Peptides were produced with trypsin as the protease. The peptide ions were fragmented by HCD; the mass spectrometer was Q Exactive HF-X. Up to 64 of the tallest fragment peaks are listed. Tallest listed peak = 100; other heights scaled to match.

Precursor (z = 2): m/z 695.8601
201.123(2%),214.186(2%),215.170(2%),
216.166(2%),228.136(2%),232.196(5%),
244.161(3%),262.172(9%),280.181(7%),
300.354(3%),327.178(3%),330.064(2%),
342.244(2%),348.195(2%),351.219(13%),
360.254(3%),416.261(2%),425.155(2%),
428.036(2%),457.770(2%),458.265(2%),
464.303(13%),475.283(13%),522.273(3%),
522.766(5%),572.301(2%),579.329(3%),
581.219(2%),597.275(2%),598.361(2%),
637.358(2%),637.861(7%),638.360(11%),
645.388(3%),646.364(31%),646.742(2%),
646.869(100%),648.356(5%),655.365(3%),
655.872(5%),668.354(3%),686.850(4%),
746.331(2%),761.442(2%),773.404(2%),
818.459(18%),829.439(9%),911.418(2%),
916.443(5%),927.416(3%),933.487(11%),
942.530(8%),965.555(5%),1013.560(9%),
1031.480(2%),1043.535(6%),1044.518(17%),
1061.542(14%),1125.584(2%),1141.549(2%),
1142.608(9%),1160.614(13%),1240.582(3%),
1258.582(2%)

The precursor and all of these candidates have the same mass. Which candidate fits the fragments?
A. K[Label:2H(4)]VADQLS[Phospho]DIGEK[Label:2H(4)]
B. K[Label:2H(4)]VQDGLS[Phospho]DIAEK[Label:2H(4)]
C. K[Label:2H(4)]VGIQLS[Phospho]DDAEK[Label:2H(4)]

Answer: B
The number of matched b and y ions is 4 for A, 13 for B and 5 for C.

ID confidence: 99%
What each peak is:
214.186: b2-H2O
215.170: b2-NH3
228.136: internal VQ
232.196: b2
262.172: y2-H2O
280.181: y2
342.244: b3-H2O
351.219: y3
360.254: b3
464.303: y4
475.283: b4
579.329: y5
645.388: b6
646.869: p-H3PO4++
648.356: y6-H3PO4
686.850: p-H2O++
746.331: y6
761.442: y7-H3PO4
818.459: y8-H3PO4
829.439: b8-H3PO4
916.443: y8
927.416: b8
933.487: y9-H3PO4
942.530: b9-H3PO4
1013.560: b10-H3PO4
1061.542: y10-H3PO4
1142.608: b11-H3PO4
1160.614: y11-H3PO4
1240.582: b11
1258.582: y11